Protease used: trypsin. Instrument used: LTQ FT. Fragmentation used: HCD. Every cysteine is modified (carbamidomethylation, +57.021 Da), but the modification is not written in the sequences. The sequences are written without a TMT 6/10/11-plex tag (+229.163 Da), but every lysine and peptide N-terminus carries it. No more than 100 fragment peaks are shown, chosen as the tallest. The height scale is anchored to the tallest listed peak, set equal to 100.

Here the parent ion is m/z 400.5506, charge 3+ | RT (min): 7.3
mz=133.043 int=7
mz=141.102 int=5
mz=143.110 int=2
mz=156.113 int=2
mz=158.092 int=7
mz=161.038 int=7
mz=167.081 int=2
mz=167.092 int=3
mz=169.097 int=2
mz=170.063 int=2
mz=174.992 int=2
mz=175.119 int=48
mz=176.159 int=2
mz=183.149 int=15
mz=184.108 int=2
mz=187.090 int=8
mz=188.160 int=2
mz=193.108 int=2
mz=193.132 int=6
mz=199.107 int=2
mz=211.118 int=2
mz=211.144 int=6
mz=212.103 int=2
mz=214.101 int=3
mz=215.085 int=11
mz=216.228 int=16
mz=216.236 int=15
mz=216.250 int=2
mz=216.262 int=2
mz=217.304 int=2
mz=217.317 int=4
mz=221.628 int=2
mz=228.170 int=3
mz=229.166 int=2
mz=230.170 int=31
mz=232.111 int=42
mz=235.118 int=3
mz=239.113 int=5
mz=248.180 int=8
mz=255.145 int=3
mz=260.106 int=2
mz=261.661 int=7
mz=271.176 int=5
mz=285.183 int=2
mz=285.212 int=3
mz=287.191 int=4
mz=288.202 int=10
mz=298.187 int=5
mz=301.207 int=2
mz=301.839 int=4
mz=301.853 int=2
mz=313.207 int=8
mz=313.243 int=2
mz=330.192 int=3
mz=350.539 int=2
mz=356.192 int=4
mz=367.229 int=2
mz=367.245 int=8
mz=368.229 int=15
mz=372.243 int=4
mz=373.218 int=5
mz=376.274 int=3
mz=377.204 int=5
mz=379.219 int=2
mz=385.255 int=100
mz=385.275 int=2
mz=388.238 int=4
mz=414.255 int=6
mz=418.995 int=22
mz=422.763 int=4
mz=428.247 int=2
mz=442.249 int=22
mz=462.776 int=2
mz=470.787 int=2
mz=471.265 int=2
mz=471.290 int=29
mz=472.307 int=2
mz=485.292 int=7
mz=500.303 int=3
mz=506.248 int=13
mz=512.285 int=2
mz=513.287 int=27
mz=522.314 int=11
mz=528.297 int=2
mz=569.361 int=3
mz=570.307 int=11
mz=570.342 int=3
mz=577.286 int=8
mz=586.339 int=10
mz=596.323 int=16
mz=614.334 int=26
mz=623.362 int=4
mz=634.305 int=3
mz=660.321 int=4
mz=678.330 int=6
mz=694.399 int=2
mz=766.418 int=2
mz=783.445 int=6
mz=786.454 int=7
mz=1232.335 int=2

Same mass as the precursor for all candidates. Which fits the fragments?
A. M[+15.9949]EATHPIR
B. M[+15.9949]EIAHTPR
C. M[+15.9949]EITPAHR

A, that is, M[+15.9949]EATHPIR. Looking at matched b and y ions, we get 12 for A, 5 for B and 4 for C.

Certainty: high, 99%
Assignments:
m/z 385.255: y3
m/z 175.119: y1
m/z 230.170: intact tag
m/z 513.287: b3-CH4SO
m/z 614.334: b4-CH4SO
m/z 442.249: b2-CH4SO
m/z 368.229: y3-NH3
m/z 506.248: b2
m/z 522.314: y4
m/z 288.202: y2
m/z 577.286: b3
m/z 367.245: y3-H2O
m/z 261.661: y4++
m/z 158.092: y1-NH3
m/z 193.132: y3++
m/z 678.330: b4
m/z 271.176: y2-NH3
m/z 377.204: b1
m/z 623.362: y5
m/z 660.321: b4-H2O
m/z 694.399: y6
m/z 379.219: prec-CH4SO+++